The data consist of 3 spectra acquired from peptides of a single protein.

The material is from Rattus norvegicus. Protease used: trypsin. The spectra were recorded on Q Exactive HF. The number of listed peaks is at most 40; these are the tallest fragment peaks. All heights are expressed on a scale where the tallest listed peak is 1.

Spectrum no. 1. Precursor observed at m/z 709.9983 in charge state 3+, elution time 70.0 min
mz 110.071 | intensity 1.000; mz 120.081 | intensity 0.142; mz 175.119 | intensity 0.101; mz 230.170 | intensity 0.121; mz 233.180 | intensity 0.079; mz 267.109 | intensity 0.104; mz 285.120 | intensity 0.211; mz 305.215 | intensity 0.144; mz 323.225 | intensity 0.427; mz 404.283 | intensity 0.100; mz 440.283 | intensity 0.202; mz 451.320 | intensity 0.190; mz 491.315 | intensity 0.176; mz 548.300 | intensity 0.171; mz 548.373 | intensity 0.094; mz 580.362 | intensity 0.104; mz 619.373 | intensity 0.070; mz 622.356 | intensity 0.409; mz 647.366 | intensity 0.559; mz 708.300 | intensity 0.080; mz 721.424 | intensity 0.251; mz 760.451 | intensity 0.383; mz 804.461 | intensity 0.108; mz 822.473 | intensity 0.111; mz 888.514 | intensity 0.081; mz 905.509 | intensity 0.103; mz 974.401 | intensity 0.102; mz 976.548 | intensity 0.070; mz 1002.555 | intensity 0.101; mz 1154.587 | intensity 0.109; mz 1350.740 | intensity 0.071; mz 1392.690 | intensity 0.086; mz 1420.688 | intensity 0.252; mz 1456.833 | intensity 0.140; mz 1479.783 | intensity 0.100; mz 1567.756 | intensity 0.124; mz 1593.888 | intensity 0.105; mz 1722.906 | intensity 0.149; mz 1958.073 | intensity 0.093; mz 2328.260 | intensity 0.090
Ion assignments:
110.071,imm. H
120.081,imm. F
267.109,y2-H2O
285.120,y2
305.215,cleaved tag
404.283,b1
491.315,b2
622.356,b3
708.300,y5
721.424,b4
804.461,b5-H2O
822.473,b5
905.509,b6-H2O
974.401,y7
976.548,b7-H2O
1154.587,b8
1392.690,a10
1420.688,b10
1567.756,b11
Putative peptide: [TMTpro]-VSMVTTAC[Carbamidomethyl]HEFFEHE 0.99

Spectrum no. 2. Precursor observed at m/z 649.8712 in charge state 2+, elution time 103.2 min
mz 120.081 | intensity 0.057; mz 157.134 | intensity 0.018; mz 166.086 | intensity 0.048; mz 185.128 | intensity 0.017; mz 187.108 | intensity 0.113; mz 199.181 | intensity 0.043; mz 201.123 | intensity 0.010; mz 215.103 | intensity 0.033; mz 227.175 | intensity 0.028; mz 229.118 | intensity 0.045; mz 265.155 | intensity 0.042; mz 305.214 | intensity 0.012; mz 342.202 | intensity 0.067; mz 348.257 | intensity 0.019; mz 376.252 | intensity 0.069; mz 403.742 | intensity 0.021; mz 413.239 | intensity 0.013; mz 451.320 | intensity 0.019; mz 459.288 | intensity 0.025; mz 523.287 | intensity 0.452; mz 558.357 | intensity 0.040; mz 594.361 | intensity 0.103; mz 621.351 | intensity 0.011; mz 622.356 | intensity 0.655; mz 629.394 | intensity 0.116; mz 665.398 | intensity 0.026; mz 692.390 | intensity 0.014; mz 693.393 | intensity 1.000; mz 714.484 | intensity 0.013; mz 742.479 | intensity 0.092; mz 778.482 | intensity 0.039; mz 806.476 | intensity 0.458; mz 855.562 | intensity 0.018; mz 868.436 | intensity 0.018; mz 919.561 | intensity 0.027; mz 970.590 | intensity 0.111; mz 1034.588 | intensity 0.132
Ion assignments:
120.081,imm. F
157.134,internal AL-CO
166.086,y1
185.128,internal AL
187.108,internal DV-CO
199.181,internal LI-CO
201.123,internal ID-CO
215.103,internal DV
227.175,internal LI
229.118,internal ID
265.155,y2
305.214,cleaved tag
342.202,internal LID
348.257,a1
376.252,b1
413.239,internal ALID
459.288,b2-CH4SO
523.287,b2
558.357,b3-CH4SO
594.361,a3
622.356,b3
629.394,b4-CH4SO
665.398,a4
693.393,b4
742.479,b5-CH4SO
778.482,a5
806.476,b5
855.562,b6-CH4SO
919.561,b6
970.590,b7-CH4SO
1034.588,b7
Putative peptide: [TMTpro]-AM[Oxidation]VALIDVF 0.99

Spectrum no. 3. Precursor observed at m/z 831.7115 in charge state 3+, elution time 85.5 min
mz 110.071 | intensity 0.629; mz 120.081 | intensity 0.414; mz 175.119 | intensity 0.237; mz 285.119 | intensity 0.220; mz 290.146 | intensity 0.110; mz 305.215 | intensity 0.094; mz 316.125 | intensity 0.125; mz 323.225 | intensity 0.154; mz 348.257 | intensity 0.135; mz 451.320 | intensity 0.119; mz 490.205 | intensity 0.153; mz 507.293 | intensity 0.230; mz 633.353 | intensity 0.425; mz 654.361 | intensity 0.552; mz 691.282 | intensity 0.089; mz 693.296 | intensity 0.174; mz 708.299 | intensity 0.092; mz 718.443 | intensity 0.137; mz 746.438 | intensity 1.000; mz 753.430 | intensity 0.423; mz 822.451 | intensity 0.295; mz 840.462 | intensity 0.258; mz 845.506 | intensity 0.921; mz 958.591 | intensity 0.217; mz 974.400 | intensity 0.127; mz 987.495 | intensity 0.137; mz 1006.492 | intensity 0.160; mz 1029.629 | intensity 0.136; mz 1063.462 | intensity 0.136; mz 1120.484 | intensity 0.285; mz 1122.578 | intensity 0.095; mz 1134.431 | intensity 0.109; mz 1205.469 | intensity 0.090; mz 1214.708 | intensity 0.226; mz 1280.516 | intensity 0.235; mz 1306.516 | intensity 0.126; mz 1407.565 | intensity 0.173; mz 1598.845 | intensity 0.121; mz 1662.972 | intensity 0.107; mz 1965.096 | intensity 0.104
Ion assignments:
110.071,imm. H
120.081,imm. F
285.119,y2
305.215,cleaved tag
507.293,b2
654.361,b3
708.299,y5
753.430,b4
822.451,b5-H2O
840.462,b5
974.400,y7
987.495,b6
1134.431,y8
1205.469,y9
1306.516,y10
1407.565,y11
Putative peptide: [TMTpro]-MAFVSM[Oxidation]VTTAC[Carbamidomethyl]HEFFEHE 0.99

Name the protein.
Protein S100-B (S100b, P04631).

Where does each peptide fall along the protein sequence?
AMVALIDVF (7-15), MAFVSMVTTACHEFFEHE (75-92), VSMVTTACHEFFEHE (78-92).

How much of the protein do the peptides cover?
27 of its 92 residues (29%).